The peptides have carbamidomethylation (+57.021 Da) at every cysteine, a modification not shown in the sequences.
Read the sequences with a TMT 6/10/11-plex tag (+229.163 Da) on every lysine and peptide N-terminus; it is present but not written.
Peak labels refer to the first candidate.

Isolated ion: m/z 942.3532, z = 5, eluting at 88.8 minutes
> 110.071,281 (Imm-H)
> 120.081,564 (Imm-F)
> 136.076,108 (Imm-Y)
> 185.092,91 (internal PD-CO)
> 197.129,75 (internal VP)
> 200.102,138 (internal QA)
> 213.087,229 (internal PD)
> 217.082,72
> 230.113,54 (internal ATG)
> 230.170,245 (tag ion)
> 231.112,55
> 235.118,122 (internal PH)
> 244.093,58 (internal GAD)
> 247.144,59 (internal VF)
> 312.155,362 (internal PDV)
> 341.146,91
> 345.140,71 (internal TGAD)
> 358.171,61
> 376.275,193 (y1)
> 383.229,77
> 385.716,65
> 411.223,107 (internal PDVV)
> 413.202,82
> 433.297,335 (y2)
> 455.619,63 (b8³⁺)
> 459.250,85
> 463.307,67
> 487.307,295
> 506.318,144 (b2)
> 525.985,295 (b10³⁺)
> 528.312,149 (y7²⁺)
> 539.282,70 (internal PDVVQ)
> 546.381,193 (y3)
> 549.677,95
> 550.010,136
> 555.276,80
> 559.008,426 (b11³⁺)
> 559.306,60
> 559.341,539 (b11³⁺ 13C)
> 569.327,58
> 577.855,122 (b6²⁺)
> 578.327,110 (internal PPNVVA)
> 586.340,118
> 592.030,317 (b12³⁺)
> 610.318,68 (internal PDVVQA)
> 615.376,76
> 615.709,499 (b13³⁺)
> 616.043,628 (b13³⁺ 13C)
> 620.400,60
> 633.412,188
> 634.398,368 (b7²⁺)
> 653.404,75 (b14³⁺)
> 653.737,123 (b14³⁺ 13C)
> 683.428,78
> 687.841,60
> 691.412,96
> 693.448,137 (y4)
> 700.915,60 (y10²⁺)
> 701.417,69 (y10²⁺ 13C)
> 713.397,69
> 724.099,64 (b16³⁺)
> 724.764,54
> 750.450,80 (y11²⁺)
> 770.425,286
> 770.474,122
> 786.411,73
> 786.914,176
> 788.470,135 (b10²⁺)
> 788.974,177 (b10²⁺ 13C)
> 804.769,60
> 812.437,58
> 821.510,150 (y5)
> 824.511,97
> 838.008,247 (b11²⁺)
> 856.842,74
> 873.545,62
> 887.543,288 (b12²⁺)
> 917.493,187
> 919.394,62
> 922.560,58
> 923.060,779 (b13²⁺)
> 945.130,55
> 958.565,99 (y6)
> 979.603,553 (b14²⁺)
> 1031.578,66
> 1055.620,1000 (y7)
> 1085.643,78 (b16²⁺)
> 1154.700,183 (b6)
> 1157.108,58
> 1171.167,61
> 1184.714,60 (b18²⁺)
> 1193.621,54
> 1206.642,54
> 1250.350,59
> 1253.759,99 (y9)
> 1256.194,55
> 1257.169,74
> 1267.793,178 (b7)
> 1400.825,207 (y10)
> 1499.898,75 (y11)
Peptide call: YLPGHKLPPNVVAIPDVVQAATGADILVFVVPHQFIGK
ID confidence: near certain, 99%
Mods: only the fixed ones | Theoretical neutral mass: 4706.7289 Da | Precursor error: +0.2 ppm | Bonds covered: 21 of 37 | Source protein: Glycerol-3-phosphate dehydrogenase [NAD(+)], cytoplasmic (Gpd1, P13707) | Taxon: Mus musculus | Observed mass: 4706.730 Da | Stretches of unproven order: Y1-L2, P3-K6, P9-N10, P15-D16, Q19-L27

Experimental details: The biological material was derived from Mus musculus. The sample: strain: C57BL/6N; sex: male and female mixed in TMT set. Digestion: trypsin. Setup: Orbitrap Exploris 240, HCD.